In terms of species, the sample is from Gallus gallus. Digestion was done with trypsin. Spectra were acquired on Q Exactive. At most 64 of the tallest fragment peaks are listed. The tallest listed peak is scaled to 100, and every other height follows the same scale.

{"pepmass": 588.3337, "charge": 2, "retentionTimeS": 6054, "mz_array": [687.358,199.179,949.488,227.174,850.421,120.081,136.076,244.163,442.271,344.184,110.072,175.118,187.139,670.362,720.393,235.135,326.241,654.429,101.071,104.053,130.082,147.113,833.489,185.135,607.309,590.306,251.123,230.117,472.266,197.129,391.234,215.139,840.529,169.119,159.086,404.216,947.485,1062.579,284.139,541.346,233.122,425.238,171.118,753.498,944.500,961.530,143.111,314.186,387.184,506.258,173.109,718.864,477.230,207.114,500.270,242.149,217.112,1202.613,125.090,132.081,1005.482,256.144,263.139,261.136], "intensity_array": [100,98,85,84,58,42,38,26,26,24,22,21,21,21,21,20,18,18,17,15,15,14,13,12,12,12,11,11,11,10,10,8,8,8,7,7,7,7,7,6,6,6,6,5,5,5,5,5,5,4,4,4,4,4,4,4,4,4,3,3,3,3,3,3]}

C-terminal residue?
Lysine, i.e. K.

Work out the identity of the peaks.
m/z 147.113: y(1)
m/z 244.163: y(2)
m/z 391.234: y(3)
m/z 506.258: y(4)
m/z 607.309: y(5)
m/z 720.393: y(6)
m/z 833.489: y(7)
m/z 961.530: y(8)
m/z 1062.579: y(9)
m/z 215.139: b(2)
m/z 944.500: y(8)-17
m/z 472.266: y(8)-18^2
m/z 197.129: b(2)-18
m/z 101.071: imm Q
m/z 120.081: imm F

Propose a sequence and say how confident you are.
- LTQILTDFPK: strong

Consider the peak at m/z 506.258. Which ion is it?
m/z 506.258 is assigned as y(4), that is, the last 4 residues (DFPK), charge 1+.

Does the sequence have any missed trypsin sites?
Zero.

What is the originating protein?
GTP-binding protein 4 (GTPBP4, A0A8V0XI23), residues 62 to 71; the same sequence is also encoded elsewhere (other genes: 1).

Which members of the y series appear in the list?
y1, y2, y3, y4, y5, y6, y7, y8 and y9.